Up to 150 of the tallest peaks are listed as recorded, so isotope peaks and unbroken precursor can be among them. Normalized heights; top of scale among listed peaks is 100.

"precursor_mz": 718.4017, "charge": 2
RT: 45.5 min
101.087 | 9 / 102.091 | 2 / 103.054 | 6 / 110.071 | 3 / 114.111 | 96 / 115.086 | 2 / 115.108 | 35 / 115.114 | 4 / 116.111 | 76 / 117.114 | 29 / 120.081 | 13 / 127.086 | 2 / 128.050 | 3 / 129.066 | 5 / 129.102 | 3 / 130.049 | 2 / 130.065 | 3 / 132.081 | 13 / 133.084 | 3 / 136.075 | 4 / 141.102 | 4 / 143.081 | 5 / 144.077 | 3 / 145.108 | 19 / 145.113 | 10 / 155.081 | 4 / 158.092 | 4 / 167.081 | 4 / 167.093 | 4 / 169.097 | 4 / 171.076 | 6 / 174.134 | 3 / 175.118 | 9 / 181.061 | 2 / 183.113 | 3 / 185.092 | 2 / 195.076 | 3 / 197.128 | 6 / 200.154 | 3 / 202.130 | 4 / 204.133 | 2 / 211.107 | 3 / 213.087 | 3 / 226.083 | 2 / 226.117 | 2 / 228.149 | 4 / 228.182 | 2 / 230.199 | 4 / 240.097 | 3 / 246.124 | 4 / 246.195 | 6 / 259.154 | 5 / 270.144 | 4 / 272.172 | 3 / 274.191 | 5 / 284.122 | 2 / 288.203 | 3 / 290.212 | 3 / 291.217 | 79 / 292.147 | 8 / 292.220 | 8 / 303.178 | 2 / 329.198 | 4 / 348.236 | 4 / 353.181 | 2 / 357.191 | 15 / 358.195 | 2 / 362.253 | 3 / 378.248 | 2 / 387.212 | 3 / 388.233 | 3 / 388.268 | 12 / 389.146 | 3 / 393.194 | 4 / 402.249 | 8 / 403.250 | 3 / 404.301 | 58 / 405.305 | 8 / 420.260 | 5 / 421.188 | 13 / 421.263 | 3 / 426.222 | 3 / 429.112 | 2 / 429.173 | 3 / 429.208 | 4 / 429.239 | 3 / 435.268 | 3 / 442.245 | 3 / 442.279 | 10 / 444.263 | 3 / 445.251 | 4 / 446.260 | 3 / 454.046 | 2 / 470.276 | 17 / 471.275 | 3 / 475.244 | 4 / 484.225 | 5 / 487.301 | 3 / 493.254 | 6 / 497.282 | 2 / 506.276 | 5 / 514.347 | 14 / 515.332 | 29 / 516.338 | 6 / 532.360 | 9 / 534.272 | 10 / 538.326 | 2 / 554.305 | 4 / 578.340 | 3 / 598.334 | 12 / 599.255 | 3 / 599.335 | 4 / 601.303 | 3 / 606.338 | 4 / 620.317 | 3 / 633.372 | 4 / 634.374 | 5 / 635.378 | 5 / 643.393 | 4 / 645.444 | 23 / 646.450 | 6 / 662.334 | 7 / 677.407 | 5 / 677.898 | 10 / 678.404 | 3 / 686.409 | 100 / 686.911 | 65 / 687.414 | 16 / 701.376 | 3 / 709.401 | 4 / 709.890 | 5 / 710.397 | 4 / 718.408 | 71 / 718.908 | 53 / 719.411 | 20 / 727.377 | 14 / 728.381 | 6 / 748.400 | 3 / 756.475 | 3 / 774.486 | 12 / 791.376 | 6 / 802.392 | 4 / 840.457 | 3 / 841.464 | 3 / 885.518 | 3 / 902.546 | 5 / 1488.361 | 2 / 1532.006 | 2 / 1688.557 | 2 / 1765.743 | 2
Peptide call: (+144.10)-M(+15.99)ELQEIQLK(+144.10)
Confidence: 0.50
Alternatives: (+144.10)-M(+15.99)EIQEIQLK(+144.10) 0.50
I/L variants: identical fragment masses.
Fragment ions (first sequence): 291.22: y1; 404.30: y2; 532.36: y3; 645.44: y4; 774.49: y5; 902.55: y6; 292.15: b1; 421.19: b2; 534.27: b3; 662.33: b4; 791.38: b5; 274.19: y1-NH3; 514.35: y3-H2O; 515.33: y3-NH3; 756.48: y5-H2O; 885.52: y6-NH3; 357.19: b2-CH4SO; 470.28: b3-CH4SO; 598.33: b4-CH4SO; 727.38: b5-CH4SO; 840.46: b6-CH4SO; 393.19: a2; 506.28: a3; 686.41: p-CH4SO 2+; 709.40: p-H2O 2+; 709.89: p-NH3 2+; 718.41: p 2+; 114.11: tag reporter; 115.11: tag reporter; 115.11: tag reporter; 116.11: tag reporter; 117.11: tag reporter; 292.22: y1 13C; 358.20: b2-CH4SO 13C; 405.31: y2 13C; 471.28: b3-CH4SO 13C; 516.34: y3-NH3 13C; 599.34: b4-CH4SO 13C; 646.45: y4 13C; 686.91: p-CH4SO 2+ 13C; 687.41: p-CH4SO 2+ 13C2; 710.40: p-NH3 2+ 13C; 718.91: p 2+ 13C; 719.41: p 2+ 13C2; 728.38: b5-CH4SO 13C; 841.46: b6-CH4SO 13C

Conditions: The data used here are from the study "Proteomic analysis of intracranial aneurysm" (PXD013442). The sample was taken from Homo sapiens. Recorded for this sample: material: brain vessel tissue; groups in itraq mix: control and three intracranial aneurysm subgroups (pooled). Digestion: trypsin. Instrument used: LTQ Orbitrap. Fragmentation used: HCD.